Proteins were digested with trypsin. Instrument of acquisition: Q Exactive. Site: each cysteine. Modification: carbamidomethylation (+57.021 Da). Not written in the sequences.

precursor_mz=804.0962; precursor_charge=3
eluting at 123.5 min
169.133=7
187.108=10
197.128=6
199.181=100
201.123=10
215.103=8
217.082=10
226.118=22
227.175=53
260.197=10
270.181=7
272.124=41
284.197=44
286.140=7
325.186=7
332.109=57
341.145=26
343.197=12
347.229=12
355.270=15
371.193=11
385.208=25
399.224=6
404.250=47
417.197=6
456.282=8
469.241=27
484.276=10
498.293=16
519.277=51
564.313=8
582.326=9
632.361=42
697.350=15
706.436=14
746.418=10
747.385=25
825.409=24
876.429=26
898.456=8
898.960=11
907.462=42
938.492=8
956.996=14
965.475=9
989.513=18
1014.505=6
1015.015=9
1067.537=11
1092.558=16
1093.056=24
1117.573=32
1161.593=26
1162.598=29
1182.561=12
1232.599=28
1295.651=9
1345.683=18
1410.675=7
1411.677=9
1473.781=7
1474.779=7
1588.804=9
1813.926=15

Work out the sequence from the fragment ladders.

A precursor at m/z 804.0962 with charge 3+ means a neutral mass of 2409.267 Da.

y ions: C-terminus first, starting mass water plus a proton (19.018):
y2 260.197: +241.179 = a gap that could be K + L/I
y3 347.229: +87.032 = S
y4 404.250: +57.021 = G
y5 519.277: +115.027 = a gap consistent with D
y6 632.361: +113.084 = L/I
y7 747.385: +115.024 = D
y8 876.429: +129.044 = E
y9 989.513: +113.084 = L/I
y ion 1117.573: +128.060 = a gap that could be Q, or A + G
y ion 1232.599: +115.026 = D
y ion 1345.683: +113.084 = L/I
y ion 1473.781: +128.098 = K
y ion 1588.804: +115.023 = D
y ion 1813.926: +225.122 = a gap that could be P + Q
Mass difference, last y ion to MH+: 596.35 = an open gap

b ions read from the N-terminal end; the starting point is a proton (1.007):
b2 227.175: +226.168 = a gap consistent with L/I + L/I
b3 284.197: +57.022 = G
b5 498.293: +214.096 = a gap that could be D + V

From b 498.293, y 1813.926 and the neutral mass: 99.06 = V

Together the steps give [226.168]G[214.096]V[225.122]DKLD[128.060]LEDL[115.027]GS[241.179], with each open stretch written as its mass. L = Leu or Ile.

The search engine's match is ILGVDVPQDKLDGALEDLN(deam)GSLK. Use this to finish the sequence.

226.168 Da is IL, whose residues add up to 226.168.
214.096 Da is VD, whose residues add up to 214.095.
225.122 Da is PQ, whose residues add up to 225.111.
128.060 Da is GA, whose residues add up to 128.059.
115.027 Da is N(deam), whose residues add up to 115.027.
241.179 Da is LK, whose residues add up to 241.179.
The whole peptide comes to 2409.264 Da, against 2409.267 measured.

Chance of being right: 99%
Ion assignments: 260.197 (y2); 347.229 (y3); 404.250 (y4); 519.277 (y5); 632.361 (y6); 747.385 (y7); 876.429 (y8); 989.513 (y9); 1117.573 (y11); 1232.599 (y12); 1345.683 (y13); 1473.781 (y14); 1588.804 (y15); 1813.926 (y17); 907.462 (y17²⁺); 956.996 (y18²⁺); 1014.505 (y19²⁺); 1092.558 (y21²⁺); 227.175 (b2); 284.197 (b3); 498.293 (b5); 898.456 (y17-H2O²⁺); 1067.537 (b21-NH3²⁺); 199.181 (a2); 169.133 (internal VP-CO); 187.108 (internal VD-CO); 197.128 (internal VP); 201.123 (internal SL); 215.103 (internal VD); 226.118 (internal PQ); 270.181 (internal LGV); 272.124 (internal GVD); 286.140 (internal LDG); 325.186 (internal VPQ); 341.145 (internal PQD); 371.193 (internal GVDV); 385.208 (internal LGVD); 469.241 (internal PQDK); 582.326 (internal PQDKL); 697.350 (internal PQDKLD); 898.960 (y17-H2O²⁺+i); 1015.015 (y19²⁺+i); 1093.056 (y21²⁺+i); 1474.779 (y14+i)